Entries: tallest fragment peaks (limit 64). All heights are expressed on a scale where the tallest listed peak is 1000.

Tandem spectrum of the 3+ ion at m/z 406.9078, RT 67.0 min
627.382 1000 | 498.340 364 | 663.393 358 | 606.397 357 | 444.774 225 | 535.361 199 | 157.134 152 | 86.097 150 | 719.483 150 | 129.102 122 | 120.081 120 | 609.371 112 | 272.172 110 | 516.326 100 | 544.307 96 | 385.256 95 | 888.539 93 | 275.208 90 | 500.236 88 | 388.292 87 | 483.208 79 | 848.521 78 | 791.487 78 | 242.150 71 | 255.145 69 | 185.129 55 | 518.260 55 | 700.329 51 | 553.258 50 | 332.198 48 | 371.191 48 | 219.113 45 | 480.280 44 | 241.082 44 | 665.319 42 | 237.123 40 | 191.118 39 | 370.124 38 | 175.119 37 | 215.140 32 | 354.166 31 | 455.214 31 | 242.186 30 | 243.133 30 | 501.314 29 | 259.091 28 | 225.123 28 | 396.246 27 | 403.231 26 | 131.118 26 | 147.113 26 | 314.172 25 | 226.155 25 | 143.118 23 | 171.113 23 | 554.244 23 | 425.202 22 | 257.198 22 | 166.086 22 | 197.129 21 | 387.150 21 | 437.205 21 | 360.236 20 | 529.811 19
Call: LQEEIAFLKK
Confidence: 99%
Mods: none; Monoisotopic mass: 1217.7020 Da; Precursor error: -0.3 ppm; Intensity explained: 35%; Backbone bonds with an ion: 8 of 9; Protein: Vimentin (Vim, P20152); Species: Mus musculus; Measured neutral mass: 1217.702 Da; Peptide ends: one end was not made by the enzyme; Residues the ladder does not order: L1-Q2
Ions assigned: y1 147.113 | y2 275.208 | y3 388.292 | y4 535.361 | y5 606.397 | y6 719.483 | y7 848.521 | b2 242.150 | b3 371.191 | b4 500.236 | y1-18 129.102 | y2-18 257.198 | y8-18^2 480.280 | y9-18^2 544.307 | b2-17 225.123 | b3-17 354.166 | b4-17 483.208 | internal-EIA 314.172 | internal-IAF 332.198 | internal-QEE 387.150 | imm L/I 86.097 | imm F 120.081

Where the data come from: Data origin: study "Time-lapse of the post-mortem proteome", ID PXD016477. The sample was sourced from Mus musculus. Recorded for this sample: strain: CBB6F1; material: mandible (dentary); genotype: wild type; treatment: post-mortem at 21 °C; time: 24 h post-mortem. Proteolysis: trypsin. The instrument in this experiment was Q Exactive.